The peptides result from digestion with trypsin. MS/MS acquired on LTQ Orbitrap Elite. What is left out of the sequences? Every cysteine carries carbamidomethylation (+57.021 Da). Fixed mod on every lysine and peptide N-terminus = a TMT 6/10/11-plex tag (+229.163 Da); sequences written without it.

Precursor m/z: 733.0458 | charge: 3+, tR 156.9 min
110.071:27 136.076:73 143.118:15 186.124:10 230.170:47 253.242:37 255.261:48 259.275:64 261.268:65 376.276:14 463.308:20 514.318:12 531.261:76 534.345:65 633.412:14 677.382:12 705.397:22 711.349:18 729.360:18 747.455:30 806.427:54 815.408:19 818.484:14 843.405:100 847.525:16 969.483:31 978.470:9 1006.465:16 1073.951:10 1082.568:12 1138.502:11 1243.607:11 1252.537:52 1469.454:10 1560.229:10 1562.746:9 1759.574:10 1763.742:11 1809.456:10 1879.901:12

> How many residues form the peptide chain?
Its length is 16 residues.

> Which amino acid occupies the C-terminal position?
Lysine (K)

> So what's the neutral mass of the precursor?
Take the m/z, subtract 1.00728, multiply what remains by 3, and you get 2196.116 Da.

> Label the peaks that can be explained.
{"y1": 376.276, "y2": 463.308, "y3": 534.345, "y4": 633.412, "y5": 747.455, "b3": 531.261, "b5": 729.360, "b6": 843.405, "b7": 1006.465, "b9": 1252.537, "y15-17": 1879.901, "b5-18": 711.349, "a6": 815.408, "a7": 978.470, "immonium Y": 136.076, "whole tag": 230.170}

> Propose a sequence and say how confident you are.
ADDPTNYMDVVNVASK 0.99

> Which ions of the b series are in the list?
b3, b5, b6, b7 and b9.